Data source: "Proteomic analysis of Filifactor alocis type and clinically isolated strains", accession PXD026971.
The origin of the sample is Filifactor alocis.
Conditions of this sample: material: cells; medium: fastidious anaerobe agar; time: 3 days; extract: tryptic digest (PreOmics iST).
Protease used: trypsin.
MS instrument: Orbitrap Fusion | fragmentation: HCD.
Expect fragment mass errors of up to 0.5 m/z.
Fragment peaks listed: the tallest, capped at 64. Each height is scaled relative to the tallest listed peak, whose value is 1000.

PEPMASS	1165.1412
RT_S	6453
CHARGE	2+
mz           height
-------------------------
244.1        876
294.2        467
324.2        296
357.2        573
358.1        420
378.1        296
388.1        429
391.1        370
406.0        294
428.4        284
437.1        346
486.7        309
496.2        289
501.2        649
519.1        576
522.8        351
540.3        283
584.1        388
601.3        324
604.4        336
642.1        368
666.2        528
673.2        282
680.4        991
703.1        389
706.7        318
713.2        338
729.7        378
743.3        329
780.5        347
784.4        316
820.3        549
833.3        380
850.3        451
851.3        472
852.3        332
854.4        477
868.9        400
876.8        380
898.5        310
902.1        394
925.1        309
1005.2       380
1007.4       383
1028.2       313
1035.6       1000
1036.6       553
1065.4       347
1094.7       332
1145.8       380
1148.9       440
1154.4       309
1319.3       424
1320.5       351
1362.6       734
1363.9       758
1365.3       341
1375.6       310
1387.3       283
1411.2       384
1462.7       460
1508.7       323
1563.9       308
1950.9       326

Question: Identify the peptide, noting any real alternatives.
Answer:
1. EM[+15.9949]ELFTTVDVIGQGLPLLLPK (high, 99%)

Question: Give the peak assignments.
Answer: {"y(10)": 1035.6, "y(6)": 680.4, "y(2)": 244.1, "y(13)": 1362.6, "b(4)-H2O": 501.2, "b(4)": 519.1, "y(3)": 357.2, "y(10) isotope": 1036.6, "b(5)": 666.2, "b(7)-H2O or y(8)": 850.3, "y(11)": 1148.9, "b(3)-H2O": 388.1, "a(3)": 378.1, "b(3)": 406.0, "y(13)-H2O++ or y(13)-NH3++": 673.2}

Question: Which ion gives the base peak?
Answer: The ion observed at m/z 1035.6 is y(10). It represents the last 10 residues (GQGLPLLLPK), charge 1+.

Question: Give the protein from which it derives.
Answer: Threonine--tRNA ligase (thrS, D6GSX3), residues 248 to 268.

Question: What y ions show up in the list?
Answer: y2, y3, y6, y10, y11 and y13.